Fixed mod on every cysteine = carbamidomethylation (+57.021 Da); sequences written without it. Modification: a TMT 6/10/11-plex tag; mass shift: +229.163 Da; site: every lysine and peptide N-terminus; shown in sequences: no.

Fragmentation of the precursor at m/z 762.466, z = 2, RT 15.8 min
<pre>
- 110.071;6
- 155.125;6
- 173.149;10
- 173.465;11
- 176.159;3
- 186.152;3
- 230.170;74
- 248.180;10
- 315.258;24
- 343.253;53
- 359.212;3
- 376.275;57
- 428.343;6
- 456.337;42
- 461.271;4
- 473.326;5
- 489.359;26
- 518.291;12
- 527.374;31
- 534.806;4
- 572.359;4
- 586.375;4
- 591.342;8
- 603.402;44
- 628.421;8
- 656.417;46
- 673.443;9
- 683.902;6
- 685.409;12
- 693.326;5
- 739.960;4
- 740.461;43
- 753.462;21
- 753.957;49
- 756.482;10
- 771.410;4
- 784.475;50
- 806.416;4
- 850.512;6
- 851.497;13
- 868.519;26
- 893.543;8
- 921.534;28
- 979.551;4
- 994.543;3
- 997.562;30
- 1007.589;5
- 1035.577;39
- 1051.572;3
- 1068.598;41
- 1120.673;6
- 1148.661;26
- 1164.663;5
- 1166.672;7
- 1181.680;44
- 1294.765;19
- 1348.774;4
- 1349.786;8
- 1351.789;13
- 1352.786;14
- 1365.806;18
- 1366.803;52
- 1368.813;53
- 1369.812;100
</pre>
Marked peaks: 376.275 is y1 +K | 489.359 is y2 +I | 603.402 is y3 +N | 740.461 is y4 +H | 868.519 is y5 +Q | 997.562 is y6 +E | 1068.598 is y7 +A | 534.806 is y7++ | 1181.680 is y8 +L | 591.342 is y8++ | 343.253 is b1 +L | 456.337 is b2 +L | 527.374 is b3 +A | 656.417 is b4 +E | 784.475 is b5 +Q | 921.534 is b6 +H | 461.271 is b6++ | 1035.577 is b7 +N | 518.291 is b7++ | 1148.661 is b8 +I | 586.375 is y3-NH3 | 851.497 is y5-NH3 | 979.551 is y6-H2O | 1051.572 is y7-NH3 | 1164.663 is y8-NH3 | 315.258 is a1 | 428.343 is a2 | 628.421 is a4 | 756.482 is a5 | 893.543 is a6 | 1120.673 is a8 | 753.462 is prec-H2O++ | 753.957 is prec-NH3++ | 110.071 is imm(H) | 230.170 is intact tag
Peptide: LLAEQHNIK - 99%
Elemental formula: C63[13C]8H120N16[15N]2O18 | Share of listed intensity explained: 69% | Bonds covered: 8 of 8 | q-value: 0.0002 | Protein: Transketolase (CTHT_0066780, G0SGL7) | Position in protein: 574-582 | Precursor neutral mass: 1522.917 Da

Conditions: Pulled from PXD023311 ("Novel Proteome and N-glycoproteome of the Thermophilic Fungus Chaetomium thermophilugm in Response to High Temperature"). Sample: Thermochaetoides thermophila. The digestion used trypsin. Recorded with HCD fragmentation (instrument: Q Exactive Plus).